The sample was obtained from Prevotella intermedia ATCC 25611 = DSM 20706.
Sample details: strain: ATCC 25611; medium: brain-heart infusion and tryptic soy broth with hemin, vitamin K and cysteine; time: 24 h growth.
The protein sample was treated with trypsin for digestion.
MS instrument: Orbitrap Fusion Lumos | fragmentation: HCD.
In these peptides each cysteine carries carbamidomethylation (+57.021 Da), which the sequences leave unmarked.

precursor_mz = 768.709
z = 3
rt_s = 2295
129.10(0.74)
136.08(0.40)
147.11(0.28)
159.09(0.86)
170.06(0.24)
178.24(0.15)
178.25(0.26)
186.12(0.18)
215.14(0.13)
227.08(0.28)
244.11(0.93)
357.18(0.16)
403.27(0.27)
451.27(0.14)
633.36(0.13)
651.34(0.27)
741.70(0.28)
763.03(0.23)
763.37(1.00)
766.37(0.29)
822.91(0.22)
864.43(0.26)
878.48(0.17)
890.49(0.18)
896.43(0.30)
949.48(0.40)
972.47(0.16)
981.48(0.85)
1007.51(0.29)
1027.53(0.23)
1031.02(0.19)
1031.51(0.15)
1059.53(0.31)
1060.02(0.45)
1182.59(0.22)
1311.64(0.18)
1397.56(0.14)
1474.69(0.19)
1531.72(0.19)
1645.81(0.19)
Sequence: WGVGLM[Oxidation]LGYEYEKETEAGKK
Posterior probability: 0.99
Formula: C104H158N24O33S
Bond coverage: 13 of 19
Order not fixed by the main ion series: G4-L5, Y11-E12, K13-E14, T15-E16, A17-K19
Fragment annotation:
m/z 129.10: y1-H2O
m/z 136.08: immonium Y
m/z 147.11: y1
m/z 159.09: immonium W
m/z 186.12: internal GK
m/z 244.11: b2
m/z 403.27: y4
m/z 633.36: y6
m/z 763.03: prec-NH3+++
m/z 766.37: y13++
m/z 822.91: y14++
m/z 864.43: y15-CH4SO++
m/z 890.49: y8
m/z 896.43: y15++
m/z 949.48: y17-CH4SO++
m/z 972.47: y17-H2O++
m/z 981.48: y17++
m/z 1027.53: y19-CH4SO++
m/z 1031.02: y18++
m/z 1059.53: y19++
m/z 1060.02: y19++ isotope
m/z 1182.59: y10
m/z 1311.64: y11
m/z 1474.69: y12
m/z 1531.72: y13